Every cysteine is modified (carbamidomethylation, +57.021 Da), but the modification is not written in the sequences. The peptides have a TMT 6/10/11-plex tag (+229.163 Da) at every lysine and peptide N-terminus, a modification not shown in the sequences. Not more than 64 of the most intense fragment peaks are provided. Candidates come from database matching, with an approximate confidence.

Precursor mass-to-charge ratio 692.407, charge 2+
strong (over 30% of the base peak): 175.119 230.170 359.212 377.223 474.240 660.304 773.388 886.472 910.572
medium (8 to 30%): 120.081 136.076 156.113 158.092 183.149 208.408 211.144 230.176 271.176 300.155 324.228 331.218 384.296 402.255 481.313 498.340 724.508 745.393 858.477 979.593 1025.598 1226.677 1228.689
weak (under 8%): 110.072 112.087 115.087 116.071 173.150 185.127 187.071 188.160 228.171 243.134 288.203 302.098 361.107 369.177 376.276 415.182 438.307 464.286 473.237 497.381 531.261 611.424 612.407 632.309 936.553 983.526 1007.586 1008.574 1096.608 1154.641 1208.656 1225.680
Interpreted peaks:
175.119 y1 +R
288.203 y2 +L
498.340 y4 +PI
611.424 y5 +L
724.508 y6 +L
910.572 y8 +GE
1025.598 y9 +N[Deamidated]
359.212 b1 +E
474.240 b2 +N[Deamidated]
531.261 b3 +G
660.304 b4 +E
773.388 b5 +L
886.472 b6 +L
983.526 b7 +P
1096.608 b8 +I
158.092 y1-NH3
271.176 y2-NH3
481.313 y4-NH3
1007.586 y9-H2O
1008.574 y9-NH3
331.218 a1
632.309 a4
745.393 a5
858.477 a6
183.149 int LP-CO
187.071 int GE
211.144 int LP
243.134 int EL
300.155 int GEL
302.098 int N[Deamidated]GE
324.228 int LLP
415.182 int N[Deamidated]GEL
112.087 R-NH3 immonium
230.170 tag ion
Ranking:
  EN[Deamidated]GELLPILR [99%]
Modifications: deamidation on N2
Monoisotopic mass: 1382.7972 Da
Species: Homo sapiens
Measured neutral mass: 1382.799 Da
Order not fixed by the main ion series: none

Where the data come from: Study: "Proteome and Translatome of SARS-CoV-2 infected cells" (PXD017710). Species of origin: Homo sapiens. Conditions of this sample: run type: fraction series; material: cells; fraction: 2. Protease: trypsin. Note that the data were acquired on Q Exactive HF with HCD fragmentation.